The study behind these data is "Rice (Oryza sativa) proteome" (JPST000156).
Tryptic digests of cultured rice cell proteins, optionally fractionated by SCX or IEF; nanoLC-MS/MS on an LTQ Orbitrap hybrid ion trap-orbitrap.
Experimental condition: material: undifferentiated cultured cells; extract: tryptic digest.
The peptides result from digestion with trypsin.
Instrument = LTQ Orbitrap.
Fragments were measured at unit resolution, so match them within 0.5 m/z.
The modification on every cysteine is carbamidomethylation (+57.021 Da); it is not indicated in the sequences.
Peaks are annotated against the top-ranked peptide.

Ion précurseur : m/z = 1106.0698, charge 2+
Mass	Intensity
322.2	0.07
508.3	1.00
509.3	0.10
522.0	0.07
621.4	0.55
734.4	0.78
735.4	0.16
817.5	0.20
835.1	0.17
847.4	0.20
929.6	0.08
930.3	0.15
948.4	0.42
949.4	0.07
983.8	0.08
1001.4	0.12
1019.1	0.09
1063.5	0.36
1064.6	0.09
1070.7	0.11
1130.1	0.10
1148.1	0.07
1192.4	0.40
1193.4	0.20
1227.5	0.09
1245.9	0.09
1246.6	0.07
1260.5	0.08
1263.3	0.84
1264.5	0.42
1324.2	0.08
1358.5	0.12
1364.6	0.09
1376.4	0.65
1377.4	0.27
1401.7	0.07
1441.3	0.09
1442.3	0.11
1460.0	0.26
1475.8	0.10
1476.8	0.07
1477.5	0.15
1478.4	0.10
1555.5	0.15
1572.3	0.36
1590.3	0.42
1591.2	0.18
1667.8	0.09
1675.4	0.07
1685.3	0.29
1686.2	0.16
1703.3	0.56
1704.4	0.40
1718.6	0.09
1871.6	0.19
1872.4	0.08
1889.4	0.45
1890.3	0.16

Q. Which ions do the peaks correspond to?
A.
322.2: y2 +FR
508.3: y3 +W
621.4: y4 +L
734.4: y5 +L
847.4: y6 +I
1063.5: y8 +DT
1192.4: y9 +E
1376.4: y11 +LA
1475.8: y12 +V
1718.6: y14 +QD
835.1: b7
1364.6: b12
1477.5: b13 +I
1358.5: y11-H2O
817.5: b7-H2O
930.3: b8-H2O
1001.4: b9-H2O
948.4: b8 or y7
1263.3: b11 or y10
509.3: y3 iso1
735.4: y5 iso1
1064.6: y8 iso1
1193.4: y9 iso1
1377.4: y11 iso1
1476.8: y12 iso1
1478.4: b13 iso1

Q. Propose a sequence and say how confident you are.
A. TLYDQDVLAEDTILLWFR
Conf.: almost certain
Not ruled out: none in contention

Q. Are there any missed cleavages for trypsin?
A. No missed cleavages.